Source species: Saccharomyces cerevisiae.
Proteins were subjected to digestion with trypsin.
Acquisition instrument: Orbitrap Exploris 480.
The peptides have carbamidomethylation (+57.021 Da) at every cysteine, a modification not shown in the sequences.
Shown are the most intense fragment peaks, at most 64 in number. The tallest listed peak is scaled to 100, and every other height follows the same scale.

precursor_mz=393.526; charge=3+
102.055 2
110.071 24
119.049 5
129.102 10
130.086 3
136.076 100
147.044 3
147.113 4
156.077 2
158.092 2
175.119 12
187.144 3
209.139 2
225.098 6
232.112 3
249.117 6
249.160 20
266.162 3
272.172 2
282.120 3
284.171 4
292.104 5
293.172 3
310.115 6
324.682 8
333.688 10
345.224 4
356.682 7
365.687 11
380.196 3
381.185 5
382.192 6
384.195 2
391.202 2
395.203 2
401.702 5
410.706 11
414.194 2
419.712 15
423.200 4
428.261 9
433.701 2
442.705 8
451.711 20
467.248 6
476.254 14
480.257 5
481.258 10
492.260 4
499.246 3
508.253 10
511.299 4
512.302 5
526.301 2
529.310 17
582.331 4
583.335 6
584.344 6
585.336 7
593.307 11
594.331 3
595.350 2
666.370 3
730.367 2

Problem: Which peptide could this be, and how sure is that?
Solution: YLGDHTM[Oxidation]AVR (confidence 99%)

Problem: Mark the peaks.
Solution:
- y1, 175.119
- y3, 345.224
- y4, 492.260
- y5, 593.307
- y6, 730.367
- y6^2, 365.687
- y7^2, 423.200
- y8^2, 451.711
- y9^2, 508.253
- y1-17, 158.092
- y4-64, 428.261
- y5-64, 529.310
- y6-64, 666.370
- y6-64^2, 333.688
- y6-18^2, 356.682
- y7-64^2, 391.202
- y7-18^2, 414.194
- y8-64^2, 419.712
- y8-18^2, 442.705
- y9-64^2, 476.254
- y9-18^2, 499.246
- a2, 249.160
- int GDH, 310.115
- immonium H, 110.071
- immonium Y, 136.076

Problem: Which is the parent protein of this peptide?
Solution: Cytochrome c oxidase subunit 3 (COX3, P00420), residues 75 to 84.

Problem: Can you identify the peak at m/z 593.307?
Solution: Ion y5 is the peak at m/z 593.307: the last 5 residues (TMAVR), charge 1+.

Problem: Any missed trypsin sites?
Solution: None were missed.